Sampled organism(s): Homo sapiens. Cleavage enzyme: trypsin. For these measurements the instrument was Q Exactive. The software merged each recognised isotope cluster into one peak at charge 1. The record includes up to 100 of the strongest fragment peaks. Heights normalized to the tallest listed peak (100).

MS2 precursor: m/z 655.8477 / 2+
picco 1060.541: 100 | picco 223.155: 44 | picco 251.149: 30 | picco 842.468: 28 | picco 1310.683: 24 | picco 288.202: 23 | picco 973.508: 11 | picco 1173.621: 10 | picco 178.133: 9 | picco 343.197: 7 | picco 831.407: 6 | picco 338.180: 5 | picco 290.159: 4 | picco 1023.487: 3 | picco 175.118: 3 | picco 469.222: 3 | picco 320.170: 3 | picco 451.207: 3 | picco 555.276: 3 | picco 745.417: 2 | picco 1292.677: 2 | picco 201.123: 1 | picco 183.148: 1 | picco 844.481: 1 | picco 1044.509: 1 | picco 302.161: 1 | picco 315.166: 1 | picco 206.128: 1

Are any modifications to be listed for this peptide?
No modifications to list.

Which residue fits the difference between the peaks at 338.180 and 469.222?
The peaks are 131.042 apart, matching methionine (M) with residue mass 131.040.

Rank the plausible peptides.
HISMPLQTDLR
Confidence in the match: confident

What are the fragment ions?
| m/z | ion |
|---|---|
| 175.118 | y(1) |
| 288.202 | y(2) |
| 745.417 | y(6) |
| 842.468 | y(7) |
| 973.508 | y(8) |
| 1060.541 | y(9) |
| 1173.621 | y(10) |
| 251.149 | b(2) |
| 338.180 | b(3) |
| 469.222 | b(4) |
| 1023.487 | b(9) |
| 320.170 | b(3)-H2O |
| 451.207 | b(4)-H2O |
| 223.155 | a(2) |
| 1310.683 | prec |
| 201.123 | IS internal |
| 343.197 | LQT internal |
| 555.276 | PLQTD internal |

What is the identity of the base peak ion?
Peak m/z 1060.541 -> y(9): the last 9 residues (SMPLQTDLR), charge 1+.

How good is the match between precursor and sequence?
Using the theoretical m/z of 655.8479, one obtains an error of -0.3 ppm.

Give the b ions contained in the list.
b2, b3, b4 and b9.

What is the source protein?
Serine/threonine-protein kinase/endoribonuclease IRE2 (ERN2, Q76MJ5), residues 826 to 836.